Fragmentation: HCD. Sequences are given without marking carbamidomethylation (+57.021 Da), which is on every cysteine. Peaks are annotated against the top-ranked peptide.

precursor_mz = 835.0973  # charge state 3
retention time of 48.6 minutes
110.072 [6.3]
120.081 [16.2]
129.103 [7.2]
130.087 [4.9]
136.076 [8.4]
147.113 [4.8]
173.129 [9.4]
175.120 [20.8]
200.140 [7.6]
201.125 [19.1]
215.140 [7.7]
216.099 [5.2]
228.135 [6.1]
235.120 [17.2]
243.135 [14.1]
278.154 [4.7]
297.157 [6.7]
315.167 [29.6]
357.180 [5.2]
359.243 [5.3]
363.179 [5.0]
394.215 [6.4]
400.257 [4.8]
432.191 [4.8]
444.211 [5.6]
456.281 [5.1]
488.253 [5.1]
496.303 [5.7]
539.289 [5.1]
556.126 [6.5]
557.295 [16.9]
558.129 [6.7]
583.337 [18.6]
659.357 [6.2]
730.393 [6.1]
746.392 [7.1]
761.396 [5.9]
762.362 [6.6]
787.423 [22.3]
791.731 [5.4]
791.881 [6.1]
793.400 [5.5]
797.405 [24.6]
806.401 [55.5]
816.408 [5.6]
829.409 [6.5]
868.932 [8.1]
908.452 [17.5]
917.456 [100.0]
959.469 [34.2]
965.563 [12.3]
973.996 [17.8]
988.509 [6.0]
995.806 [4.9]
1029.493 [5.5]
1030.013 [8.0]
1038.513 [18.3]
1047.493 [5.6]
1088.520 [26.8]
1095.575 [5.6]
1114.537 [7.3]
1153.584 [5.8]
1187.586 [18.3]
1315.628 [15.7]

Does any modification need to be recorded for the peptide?
No.

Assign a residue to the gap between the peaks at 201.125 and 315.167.
Observed 114.042, residue mass 114.043, matched to asparagine (N).

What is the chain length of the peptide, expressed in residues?
Residues: 23.

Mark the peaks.
110.072 (immonium H) | 120.081 (immonium F) | 173.129 (a2) | 175.120 (y1) | 200.140 (int. NL-CO) | 201.125 (b2) | 215.140 (int. LE-CO) | 228.135 (int. NL) | 235.120 (int. PH) | 243.135 (int. LE) | 297.157 (b3-H2O) | 315.167 (b3) | 357.180 (int. NLE) | 359.243 (y3) | 363.179 (int. PHQ) | 394.215 (y7^2+) | 444.211 (int. SNLE) | 496.303 (y4) | 539.289 (b5-H2O) | 557.295 (b5) | 583.337 (y5) | 730.393 (y6) | 787.423 (y7) | 791.881 (y15-NH3^2+) | 797.405 (y22^3+) | 829.409 (precursor-NH3^3+) | 868.932 (y16^2+) | 908.452 (y17-H2O^2+) | 917.456 (y17^2+) | 959.469 (y9) | 973.996 (y18^2+) | 1030.013 (y19-NH3^2+) | 1038.513 (y19^2+) | 1088.520 (y10) | 1187.586 (y11) | 1315.628 (y12)

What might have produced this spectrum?
1) LSNLEIPHQGVQVEGDGFSHAIR (99%)